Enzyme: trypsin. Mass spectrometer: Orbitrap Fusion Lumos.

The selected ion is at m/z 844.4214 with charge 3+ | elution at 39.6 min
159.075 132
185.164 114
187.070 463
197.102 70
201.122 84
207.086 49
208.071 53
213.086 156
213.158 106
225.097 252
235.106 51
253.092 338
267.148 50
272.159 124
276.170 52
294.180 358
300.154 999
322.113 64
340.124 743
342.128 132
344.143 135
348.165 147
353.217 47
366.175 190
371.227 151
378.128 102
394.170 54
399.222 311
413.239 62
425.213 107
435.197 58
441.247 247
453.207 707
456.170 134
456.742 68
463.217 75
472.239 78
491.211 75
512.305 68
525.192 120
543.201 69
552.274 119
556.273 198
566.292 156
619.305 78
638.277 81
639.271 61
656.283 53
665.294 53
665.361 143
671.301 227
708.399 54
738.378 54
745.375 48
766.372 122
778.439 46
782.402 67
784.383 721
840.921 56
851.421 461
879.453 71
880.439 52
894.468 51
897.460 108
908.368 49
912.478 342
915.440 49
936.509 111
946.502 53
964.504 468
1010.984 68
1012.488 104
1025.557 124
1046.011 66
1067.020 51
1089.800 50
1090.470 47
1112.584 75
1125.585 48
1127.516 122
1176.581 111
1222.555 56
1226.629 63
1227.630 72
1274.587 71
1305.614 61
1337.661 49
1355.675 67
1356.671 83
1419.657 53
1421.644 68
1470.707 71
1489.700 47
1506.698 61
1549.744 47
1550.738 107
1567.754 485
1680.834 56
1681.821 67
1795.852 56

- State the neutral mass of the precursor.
  The neutral mass is 2530.242 Da, from (m/z − 1.00728) × 3.

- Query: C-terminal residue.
  The residue is lysine (K).

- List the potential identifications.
  GELVISHDIPDENSLKIDDFFK (prob. 0.99)

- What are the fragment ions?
  294.180: y2; 441.247: y3; 556.273: y4; 671.301: y5; 784.383: y6; 912.478: y7; 456.742: y7(2+); 1025.557: y8; 1112.584: y9; 1226.629: y10; 1355.675: y11; 1470.707: y12; 1567.754: y13; 1680.834: y14; 840.921: y14(2+); 1795.852: y15; 1067.020: y18(2+); 782.402: y20(3+); 187.070: b2; 300.154: b3; 399.222: b4; 512.305: b5; 851.421: b8; 964.504: b9; 1176.581: b11; 1305.614: b12; 1419.657: b13; 1506.698: b14; 1046.011: b19(2+); 276.170: y2-H2O; 766.372: y6-H2O; 894.468: y7-H2O; 1337.661: y11-H2O; 1549.744: y13-H2O; 1550.738: y13-NH3; 946.502: b9-H2O; 159.075: a2; 272.159: a3; 371.227: a4; 936.509: a9; 185.164: int(LV-CO); 197.102: int(SH-CO); 201.122: int(IS); 207.086: int(SH-H2O); 213.086: int(PD); 213.158: int(LV); 225.097: int(SH); 253.092: int(HD); 322.113: int(SHD-H2O); 340.124: int(SHD); 342.128: int(PDE); 344.143: int(IDD); 366.175: int(HDI); 378.128: int(DDF); 453.207: int(ISHD); 456.170: int(PDEN); 472.239: int(KIDD); 491.211: int(IDDF); 525.192: int(DDFF); 543.201: int(PDENS); 656.283: int(PDENSL); 1227.630: y10 13C; 1356.671: y11 13C